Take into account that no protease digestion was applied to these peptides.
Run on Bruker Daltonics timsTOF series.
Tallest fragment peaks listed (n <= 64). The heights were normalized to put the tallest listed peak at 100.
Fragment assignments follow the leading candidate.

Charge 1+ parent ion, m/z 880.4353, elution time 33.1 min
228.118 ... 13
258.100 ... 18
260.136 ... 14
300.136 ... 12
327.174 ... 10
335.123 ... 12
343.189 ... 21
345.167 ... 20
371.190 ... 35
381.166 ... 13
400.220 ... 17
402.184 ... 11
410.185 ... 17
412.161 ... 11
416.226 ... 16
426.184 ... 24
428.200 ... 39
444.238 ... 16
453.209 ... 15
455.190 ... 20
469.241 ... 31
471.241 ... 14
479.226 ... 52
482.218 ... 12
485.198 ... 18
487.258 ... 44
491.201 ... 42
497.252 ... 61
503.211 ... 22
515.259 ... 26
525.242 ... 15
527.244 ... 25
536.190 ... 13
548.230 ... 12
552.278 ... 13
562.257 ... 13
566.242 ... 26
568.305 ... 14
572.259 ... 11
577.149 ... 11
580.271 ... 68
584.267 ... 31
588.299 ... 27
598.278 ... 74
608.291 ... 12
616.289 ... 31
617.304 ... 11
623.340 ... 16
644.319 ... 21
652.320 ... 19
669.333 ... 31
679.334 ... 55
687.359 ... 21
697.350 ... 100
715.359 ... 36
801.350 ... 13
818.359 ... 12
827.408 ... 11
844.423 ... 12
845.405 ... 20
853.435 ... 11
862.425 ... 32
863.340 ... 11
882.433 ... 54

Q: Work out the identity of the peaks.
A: {"b3": 258.10, "b4": 371.19, "a5": 400.22, "b5-18": 410.19, "b5": 428.20, "b6-18": 497.25, "b6": 515.26, "a7": 588.30, "b7-18": 598.28, "b7": 616.29, "y6": 623.34, "a8": 687.36, "b8-18": 697.35, "b8": 715.36, "precursor-18": 862.43}

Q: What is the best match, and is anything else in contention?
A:
- AEGIGSTVF	99%